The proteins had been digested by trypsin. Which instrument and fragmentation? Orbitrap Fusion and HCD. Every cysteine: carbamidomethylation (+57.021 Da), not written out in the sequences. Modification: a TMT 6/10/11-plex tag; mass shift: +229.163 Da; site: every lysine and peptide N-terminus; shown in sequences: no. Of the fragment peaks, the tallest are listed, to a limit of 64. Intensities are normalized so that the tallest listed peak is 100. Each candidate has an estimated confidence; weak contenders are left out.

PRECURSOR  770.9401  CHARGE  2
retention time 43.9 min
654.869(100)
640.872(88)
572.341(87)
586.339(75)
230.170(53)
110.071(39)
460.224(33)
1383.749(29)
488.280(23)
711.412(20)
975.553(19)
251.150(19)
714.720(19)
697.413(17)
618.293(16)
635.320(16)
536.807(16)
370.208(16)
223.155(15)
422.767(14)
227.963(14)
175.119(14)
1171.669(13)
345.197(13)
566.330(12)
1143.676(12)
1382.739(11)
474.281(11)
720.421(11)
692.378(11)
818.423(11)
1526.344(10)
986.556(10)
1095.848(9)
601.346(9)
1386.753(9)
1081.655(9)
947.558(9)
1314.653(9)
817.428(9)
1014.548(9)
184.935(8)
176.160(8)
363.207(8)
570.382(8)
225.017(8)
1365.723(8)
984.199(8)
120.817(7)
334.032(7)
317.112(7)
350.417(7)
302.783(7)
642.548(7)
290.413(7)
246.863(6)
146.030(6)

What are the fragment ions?
110.071: Imm-H
230.170: whole tag
345.197: b1
370.208: y3
460.224: b2
488.280: b5++
536.807: b6++
566.330: y5
586.339: b7++
618.293: b4
654.869: b8++
711.412: b9++
947.558: a5
975.553: b5
1081.655: y8
1143.676: a7
1171.669: b7

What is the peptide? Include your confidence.
DDASKPVHLT
Reliability: near certain, 99%
Competing matches: none

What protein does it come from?
Large ribosomal subunit protein uL3 (RpL3, O16797), residues 35 to 44; it is shared, with other genes numbering 1.

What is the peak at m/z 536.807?
The ion b6++ accounts for m/z 536.807: the first 6 residues (DDASKP), charge 2+.

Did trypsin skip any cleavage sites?
Missed cleavages: none.

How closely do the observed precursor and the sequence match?
Error -0.4 ppm vs. calculated m/z 770.9404.